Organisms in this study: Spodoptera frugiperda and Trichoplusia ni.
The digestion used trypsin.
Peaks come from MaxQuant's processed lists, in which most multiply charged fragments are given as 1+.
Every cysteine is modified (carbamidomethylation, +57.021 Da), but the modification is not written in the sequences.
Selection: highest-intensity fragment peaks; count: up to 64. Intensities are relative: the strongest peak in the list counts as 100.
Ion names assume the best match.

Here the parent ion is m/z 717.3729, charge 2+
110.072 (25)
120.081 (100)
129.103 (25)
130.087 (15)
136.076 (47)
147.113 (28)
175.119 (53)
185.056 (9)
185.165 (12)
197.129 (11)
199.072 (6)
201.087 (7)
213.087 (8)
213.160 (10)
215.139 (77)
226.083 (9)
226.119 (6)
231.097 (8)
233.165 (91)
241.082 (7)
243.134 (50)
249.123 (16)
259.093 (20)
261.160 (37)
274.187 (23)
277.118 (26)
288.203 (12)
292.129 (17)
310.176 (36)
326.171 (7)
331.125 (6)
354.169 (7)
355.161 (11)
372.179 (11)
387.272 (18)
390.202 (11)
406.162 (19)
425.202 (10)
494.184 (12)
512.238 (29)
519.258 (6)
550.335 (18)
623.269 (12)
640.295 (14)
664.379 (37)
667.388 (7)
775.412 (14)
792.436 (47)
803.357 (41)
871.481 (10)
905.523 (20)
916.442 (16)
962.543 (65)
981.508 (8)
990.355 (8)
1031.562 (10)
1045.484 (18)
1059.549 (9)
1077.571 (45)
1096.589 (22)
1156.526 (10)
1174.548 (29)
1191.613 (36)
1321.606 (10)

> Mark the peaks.
175.12  y1+ +R
274.19  y2+ +V
387.27  y3+ +I
550.34  y4+ +Y
664.38  y5+ +N
792.44  y6+ +Q
905.52  y7+ +L
962.54  y8+ +G
1077.57  y9+ +N(deam)
1191.61  y10+ +N
243.13  b2+ +LE
775.41  y6-NH3+
215.14  a2+
519.26  internal LQNY
136.08  Y immonium

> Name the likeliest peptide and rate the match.
1. LENN(deam)GLQNYIVR: almost certain

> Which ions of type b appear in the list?
b2.

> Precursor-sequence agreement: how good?
By calculation the m/z is 717.3728, which means an error of +0.1 ppm.